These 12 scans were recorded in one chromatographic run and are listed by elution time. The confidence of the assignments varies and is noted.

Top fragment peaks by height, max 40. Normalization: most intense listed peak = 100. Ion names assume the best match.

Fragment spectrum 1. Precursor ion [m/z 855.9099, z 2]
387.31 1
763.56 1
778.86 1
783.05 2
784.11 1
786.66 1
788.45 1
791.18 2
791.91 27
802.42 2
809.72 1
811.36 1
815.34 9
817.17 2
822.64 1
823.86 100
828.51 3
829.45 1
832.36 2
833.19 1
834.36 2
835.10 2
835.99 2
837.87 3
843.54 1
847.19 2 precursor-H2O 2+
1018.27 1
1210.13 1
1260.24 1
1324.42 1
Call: [+229.1629]-ASNAM[+15.9949]M[+15.9949]NNNDLVR
Estimated confidence: about even, 60%
Measured neutral mass: 1709.805 Da

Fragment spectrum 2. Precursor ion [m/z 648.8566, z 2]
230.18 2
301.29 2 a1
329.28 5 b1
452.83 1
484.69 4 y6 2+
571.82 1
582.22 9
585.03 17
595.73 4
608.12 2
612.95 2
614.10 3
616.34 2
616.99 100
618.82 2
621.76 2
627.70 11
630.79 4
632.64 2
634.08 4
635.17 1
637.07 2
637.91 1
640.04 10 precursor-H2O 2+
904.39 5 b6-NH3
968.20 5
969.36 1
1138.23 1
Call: [+229.1629]-VPM[+15.9949]M[+15.9949]NSK[+229.1629]
Estimated confidence: about even, 60%
Measured neutral mass: 1295.699 Da

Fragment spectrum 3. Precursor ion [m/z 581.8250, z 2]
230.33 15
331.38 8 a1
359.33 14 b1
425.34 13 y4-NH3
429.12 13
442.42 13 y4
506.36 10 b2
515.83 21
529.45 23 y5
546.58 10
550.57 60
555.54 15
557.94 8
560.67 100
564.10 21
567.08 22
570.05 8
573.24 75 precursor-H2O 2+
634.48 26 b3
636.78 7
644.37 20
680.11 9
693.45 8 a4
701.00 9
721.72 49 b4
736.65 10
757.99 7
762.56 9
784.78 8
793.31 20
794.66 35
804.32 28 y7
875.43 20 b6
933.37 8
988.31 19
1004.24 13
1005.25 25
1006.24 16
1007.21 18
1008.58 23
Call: [+229.1629]-EFQSPGLR
Estimated confidence: almost certain, 99%
PTMs: a TMT 6/10/11-plex tag on the N-terminus; Protein match: Small integral membrane protein 8 (SMIM8, Q96KF7); Species: Homo sapiens; Measured neutral mass: 1161.635 Da; Order not shown by the fragments: P5-G6, L7-R8

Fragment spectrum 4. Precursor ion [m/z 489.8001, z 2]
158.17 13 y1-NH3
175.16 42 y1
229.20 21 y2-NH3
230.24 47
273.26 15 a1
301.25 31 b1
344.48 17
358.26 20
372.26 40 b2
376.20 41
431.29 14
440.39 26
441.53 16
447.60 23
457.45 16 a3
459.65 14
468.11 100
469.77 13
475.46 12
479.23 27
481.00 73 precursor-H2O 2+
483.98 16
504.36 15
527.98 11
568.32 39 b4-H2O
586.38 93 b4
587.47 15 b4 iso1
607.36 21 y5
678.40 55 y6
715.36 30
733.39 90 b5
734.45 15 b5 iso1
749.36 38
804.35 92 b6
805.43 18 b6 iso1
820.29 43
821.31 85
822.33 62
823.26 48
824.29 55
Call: [+229.1629]-AALTFAR
Estimated confidence: almost certain, 98%
PTMs: a TMT 6/10/11-plex tag on the N-terminus; Protein match: Cationic amino acid transporter 2 (SLC7A2, P52569); Species: Homo sapiens; Measured neutral mass: 977.586 Da; Order not shown by the fragments: L3-T4

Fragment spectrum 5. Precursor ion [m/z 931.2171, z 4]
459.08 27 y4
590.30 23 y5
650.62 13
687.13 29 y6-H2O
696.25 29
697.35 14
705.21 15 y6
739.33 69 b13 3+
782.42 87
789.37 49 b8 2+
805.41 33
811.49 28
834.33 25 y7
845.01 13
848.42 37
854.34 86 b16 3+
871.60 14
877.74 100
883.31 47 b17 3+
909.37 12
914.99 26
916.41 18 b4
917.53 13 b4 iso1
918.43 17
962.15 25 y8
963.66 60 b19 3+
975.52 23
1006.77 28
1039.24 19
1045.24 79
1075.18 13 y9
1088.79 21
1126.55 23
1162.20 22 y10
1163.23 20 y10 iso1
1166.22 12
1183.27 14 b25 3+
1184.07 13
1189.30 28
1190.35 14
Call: [+229.1629]-K[+229.1629]LTDTSK[+229.1629]DEENHEESESLQEDMLGNR
Estimated confidence: almost certain, 99%
PTMs: a TMT 6/10/11-plex tag on the N-terminus, a TMT 6/10/11-plex tag on K1 and a TMT 6/10/11-plex tag on K7; Protein match: Cell division cycle and apoptosis regulator protein 1 (CCAR1, Q8IX12); Species: Homo sapiens; Measured neutral mass: 3720.839 Da; Order not shown by the fragments: K1-D4, T5-D8, E9-E13, E14-E16, L23-N25

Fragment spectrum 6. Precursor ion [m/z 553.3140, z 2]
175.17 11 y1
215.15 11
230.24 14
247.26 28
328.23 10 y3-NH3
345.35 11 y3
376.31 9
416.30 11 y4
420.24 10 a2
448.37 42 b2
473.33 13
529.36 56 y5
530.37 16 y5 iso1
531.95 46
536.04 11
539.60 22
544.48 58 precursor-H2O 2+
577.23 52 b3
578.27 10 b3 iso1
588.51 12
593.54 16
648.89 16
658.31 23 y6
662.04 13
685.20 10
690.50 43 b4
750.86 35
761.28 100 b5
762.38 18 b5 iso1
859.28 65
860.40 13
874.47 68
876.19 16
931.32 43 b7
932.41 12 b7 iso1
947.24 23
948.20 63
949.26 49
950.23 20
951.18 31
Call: [+229.1629]-AM[+15.9949]ELAVAR
Estimated confidence: almost certain, 99%
PTMs: a TMT 6/10/11-plex tag on the N-terminus and oxidation on M2; Protein match: Coiled-coil domain-containing protein 40 (CCDC40, Q4G0X9); Species: Homo sapiens; Measured neutral mass: 1104.613 Da; Order not shown by the fragments: A1-M2, V6-A7

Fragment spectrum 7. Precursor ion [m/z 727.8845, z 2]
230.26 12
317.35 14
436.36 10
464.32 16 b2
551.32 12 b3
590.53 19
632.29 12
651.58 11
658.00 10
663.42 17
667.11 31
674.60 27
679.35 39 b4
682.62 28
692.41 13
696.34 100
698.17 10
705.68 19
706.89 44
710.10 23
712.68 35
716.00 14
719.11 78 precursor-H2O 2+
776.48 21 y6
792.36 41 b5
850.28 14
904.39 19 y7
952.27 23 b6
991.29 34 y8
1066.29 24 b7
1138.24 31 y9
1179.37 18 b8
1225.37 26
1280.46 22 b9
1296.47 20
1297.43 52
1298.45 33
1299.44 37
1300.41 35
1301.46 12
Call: [+229.1629]-SFSQLC[+57.0215]NLTR
Estimated confidence: almost certain, 99%
PTMs: a TMT 6/10/11-plex tag on the N-terminus and carbamidomethylation on C6; Protein match: Zinc finger protein 189 (ZNF189, O75820); Species: Homo sapiens; Measured neutral mass: 1453.754 Da; Order not shown by the fragments: none

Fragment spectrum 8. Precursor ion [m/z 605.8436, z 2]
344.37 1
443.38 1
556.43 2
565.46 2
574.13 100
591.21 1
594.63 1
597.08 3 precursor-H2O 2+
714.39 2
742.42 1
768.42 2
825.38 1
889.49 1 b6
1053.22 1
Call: [+229.1629]-NVLSVM[+15.9949]FR
Estimated confidence: highly likely, 90%
PTMs: a TMT 6/10/11-plex tag on the N-terminus and oxidation on M6; Protein match: Transformation/transcription domain-associated protein (TRRAP, Q9Y4A5); Species: Homo sapiens; Measured neutral mass: 1209.673 Da; Order not shown by the fragments: N1-M6, F7-R8

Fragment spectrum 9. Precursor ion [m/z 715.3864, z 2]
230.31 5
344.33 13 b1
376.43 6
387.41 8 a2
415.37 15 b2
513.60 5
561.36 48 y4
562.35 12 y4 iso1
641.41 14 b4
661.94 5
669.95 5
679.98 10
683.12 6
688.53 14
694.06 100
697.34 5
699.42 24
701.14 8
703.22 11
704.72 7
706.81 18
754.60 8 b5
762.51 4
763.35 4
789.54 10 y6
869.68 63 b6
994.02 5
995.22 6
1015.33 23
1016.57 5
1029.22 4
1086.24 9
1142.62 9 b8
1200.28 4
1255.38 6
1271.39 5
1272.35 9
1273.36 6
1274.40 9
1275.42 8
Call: [+229.1629]-NAPELDC[+57.0215]LIR
Estimated confidence: almost certain, 99%
PTMs: a TMT 6/10/11-plex tag on the N-terminus and carbamidomethylation on C7; Protein match: Protein TASOR (TASOR, Q9UK61); Species: Homo sapiens; Measured neutral mass: 1428.758 Da; Order not shown by the fragments: P3-E4, C7-L8, I9-R10

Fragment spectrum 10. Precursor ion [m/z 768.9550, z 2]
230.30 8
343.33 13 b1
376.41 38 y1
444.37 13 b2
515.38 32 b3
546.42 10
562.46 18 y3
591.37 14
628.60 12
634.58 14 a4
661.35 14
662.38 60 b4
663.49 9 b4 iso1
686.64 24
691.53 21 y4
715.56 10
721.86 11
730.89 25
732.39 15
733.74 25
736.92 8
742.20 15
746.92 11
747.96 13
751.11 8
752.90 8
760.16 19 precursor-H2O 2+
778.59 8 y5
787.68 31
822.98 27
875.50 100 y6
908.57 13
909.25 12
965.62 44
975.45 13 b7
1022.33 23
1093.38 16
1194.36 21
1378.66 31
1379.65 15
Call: [+229.1629]-LTAFPSESVK[+229.1629]
Estimated confidence: almost certain, 99%
PTMs: a TMT 6/10/11-plex tag on the N-terminus and a TMT 6/10/11-plex tag on K10; Protein match: Vascular cell adhesion protein 1 (VCAM1, P19320); Species: Homo sapiens; Measured neutral mass: 1535.895 Da; Order not shown by the fragments: S8-V9

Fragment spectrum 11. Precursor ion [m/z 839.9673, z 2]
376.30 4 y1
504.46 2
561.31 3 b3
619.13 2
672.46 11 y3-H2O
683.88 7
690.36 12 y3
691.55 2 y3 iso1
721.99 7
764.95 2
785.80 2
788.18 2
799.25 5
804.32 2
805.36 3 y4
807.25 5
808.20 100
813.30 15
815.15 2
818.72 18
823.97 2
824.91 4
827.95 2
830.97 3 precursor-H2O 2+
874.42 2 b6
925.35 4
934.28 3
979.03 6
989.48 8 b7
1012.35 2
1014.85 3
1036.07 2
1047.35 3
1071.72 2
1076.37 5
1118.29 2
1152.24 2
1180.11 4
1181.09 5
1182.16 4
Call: [+229.1629]-AM[+15.9949]LAIEDWQK[+229.1629]
Estimated confidence: highly likely, 90%
PTMs: a TMT 6/10/11-plex tag on the N-terminus, oxidation on M2 and a TMT 6/10/11-plex tag on K10; Measured neutral mass: 1677.920 Da; Order not shown by the fragments: A1-L3, A4-E6, W8-Q9

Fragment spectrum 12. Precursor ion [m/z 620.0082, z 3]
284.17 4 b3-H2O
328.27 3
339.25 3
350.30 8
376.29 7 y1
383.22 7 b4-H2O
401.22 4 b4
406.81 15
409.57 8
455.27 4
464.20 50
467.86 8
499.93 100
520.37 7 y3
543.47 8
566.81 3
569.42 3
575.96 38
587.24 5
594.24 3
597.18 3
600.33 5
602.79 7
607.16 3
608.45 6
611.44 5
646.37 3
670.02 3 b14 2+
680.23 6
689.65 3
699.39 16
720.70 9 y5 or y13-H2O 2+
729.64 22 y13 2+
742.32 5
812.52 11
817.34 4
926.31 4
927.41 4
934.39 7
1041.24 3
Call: [+42.0106]-SATVVDAVNAAPLSGSK[+229.1629]
Estimated confidence: almost certain, 99%
PTMs: acetylation on the N-terminus and a TMT 6/10/11-plex tag on K17; Protein match: Pre-mRNA-splicing factor SLU7 (SLU7, O95391); Species: Homo sapiens; Measured neutral mass: 1857.003 Da; Order not shown by the fragments: S1-V4, V5-S14, G15-S16

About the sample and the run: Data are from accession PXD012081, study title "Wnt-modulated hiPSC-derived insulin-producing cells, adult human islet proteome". In terms of species, the sample is from Homo sapiens. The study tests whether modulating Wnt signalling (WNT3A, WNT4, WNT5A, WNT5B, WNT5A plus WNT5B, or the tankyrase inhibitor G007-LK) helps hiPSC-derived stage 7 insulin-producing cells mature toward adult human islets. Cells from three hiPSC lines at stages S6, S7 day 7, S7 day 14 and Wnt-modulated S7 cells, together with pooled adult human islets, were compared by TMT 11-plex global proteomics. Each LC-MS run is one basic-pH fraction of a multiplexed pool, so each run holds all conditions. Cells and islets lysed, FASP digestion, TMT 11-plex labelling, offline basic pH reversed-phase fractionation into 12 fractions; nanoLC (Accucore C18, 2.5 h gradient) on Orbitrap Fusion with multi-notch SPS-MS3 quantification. The sample: run type: fraction series; material: hiPSC-derived pancreatic endocrine cells and adult pancreatic islets (mixed in TMT pool); extract: basic pH reversed-phase peptide fraction. Protease used: trypsin. Precursors were fragmented using CID; instrument: Orbitrap Fusion. Fragment masses are of low resolution, good to about 0.5 m/z.